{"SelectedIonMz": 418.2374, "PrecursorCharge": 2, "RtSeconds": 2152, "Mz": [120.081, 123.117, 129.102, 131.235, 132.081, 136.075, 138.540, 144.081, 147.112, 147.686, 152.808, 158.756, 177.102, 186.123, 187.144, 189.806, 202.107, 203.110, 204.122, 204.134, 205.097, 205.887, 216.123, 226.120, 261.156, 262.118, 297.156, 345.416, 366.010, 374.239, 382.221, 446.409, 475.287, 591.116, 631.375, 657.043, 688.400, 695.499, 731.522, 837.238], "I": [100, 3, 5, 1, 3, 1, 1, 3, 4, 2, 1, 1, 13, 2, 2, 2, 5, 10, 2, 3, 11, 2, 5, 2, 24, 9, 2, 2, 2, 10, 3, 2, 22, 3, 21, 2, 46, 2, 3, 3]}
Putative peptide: FGGVTLGGK
Conf.: secure, 99%
Other contenders: none
Formula: C38H62N10O11; Theoretical neutral mass: 834.4600 Da; Mass error: +0.4 ppm; Matched intensity: 79%; Protein match: Aconitate hydratase B (THSYN_10410, A0A2K8U8E1); Position in protein: 271-279; Protein's organism: Candidatus Thiodictyon; Order not fixed by the main ion series: none
Fragment matches:
120.081: F immonium
129.102: y1-H2O
147.112: y1
177.102: a2
186.123: y2-H2O
204.134: y2
205.097: b2
261.156: y3
262.118: b3
374.239: y4
475.287: y5
631.375: y7
688.400: y8

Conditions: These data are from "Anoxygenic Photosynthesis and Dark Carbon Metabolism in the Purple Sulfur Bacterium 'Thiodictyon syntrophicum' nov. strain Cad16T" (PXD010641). The analysed material came from Candidatus Thiodictyon syntrophicum str. Cad16. Cell pellets lysed in sodium deoxycholate, sonicated, digested with iST kit; nanoLC C18 column, Q Exactive DDA, label-free quantification with MaxQuant. The sample: strain: Cad16T; genome: GCA_002813775.1; material: cells from in situ dialysis bag culture; medium: autotrophic Pfennig's medium II; setting: Lake Cadagno chemocline, in situ. The enzyme used for digestion was trypsin. MS instrument: Q Exactive | fragmentation: HCD.